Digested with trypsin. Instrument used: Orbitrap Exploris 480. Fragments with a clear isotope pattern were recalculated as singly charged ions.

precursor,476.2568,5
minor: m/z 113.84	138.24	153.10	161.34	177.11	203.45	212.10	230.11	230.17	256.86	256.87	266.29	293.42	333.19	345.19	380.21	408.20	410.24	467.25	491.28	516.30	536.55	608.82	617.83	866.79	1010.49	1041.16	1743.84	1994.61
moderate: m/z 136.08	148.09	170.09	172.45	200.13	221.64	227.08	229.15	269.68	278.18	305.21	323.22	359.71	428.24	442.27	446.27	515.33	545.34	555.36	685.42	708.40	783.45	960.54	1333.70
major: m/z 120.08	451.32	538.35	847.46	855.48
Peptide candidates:
  (tmtpro)-HLYEIASDTQTEFSK(tmtpro) [high]
Modifications: a TMTpro tag on the N-terminus and a TMTpro tag on K15
Error: +0.7 ppm
Precursor neutral mass: 2376.248 Da
Residues the ladder does not order: S7-E12
Matched peaks: 847.46 b(4)+, 120.08 imm(F), 451.32 y(1)+, 538.35 y(2)+, 442.27 b(1)+, 960.54 b(5)+, 136.08 imm(Y), 359.71 b(3)++, 555.36 b(2)+, 305.21 intact tag, 269.68 y(2)++, 278.18 b(2)++, 221.64 b(1)++, 685.42 y(3)+, 212.10 internal TQ-H2O, 516.30 b(6)++, 230.11 internal TQ